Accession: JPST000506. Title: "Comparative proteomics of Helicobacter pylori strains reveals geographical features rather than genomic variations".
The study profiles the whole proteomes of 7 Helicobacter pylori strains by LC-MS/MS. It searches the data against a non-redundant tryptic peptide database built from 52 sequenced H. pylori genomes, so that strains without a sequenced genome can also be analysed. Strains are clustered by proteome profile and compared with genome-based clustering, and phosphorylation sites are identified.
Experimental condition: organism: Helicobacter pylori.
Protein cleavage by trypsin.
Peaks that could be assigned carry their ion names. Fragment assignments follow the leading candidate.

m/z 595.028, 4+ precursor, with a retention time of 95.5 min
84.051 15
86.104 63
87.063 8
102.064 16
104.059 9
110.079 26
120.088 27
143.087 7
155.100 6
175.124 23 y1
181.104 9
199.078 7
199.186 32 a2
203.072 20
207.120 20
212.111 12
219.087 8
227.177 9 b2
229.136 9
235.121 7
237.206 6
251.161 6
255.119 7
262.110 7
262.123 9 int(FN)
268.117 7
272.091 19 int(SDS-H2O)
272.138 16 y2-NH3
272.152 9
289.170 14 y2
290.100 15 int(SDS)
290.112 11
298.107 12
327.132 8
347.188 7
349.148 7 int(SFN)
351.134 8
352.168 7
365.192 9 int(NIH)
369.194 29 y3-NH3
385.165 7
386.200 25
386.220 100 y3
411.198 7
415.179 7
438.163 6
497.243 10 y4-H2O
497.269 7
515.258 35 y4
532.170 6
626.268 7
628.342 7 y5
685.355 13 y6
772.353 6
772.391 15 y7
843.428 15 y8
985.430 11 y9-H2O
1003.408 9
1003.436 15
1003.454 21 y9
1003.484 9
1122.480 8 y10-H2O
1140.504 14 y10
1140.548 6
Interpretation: LLSDSMESFNIHC[+57.0215]ASGIEPNR, 99%
Intensity explained: 48%
Protein's organism: Helicobacter pylori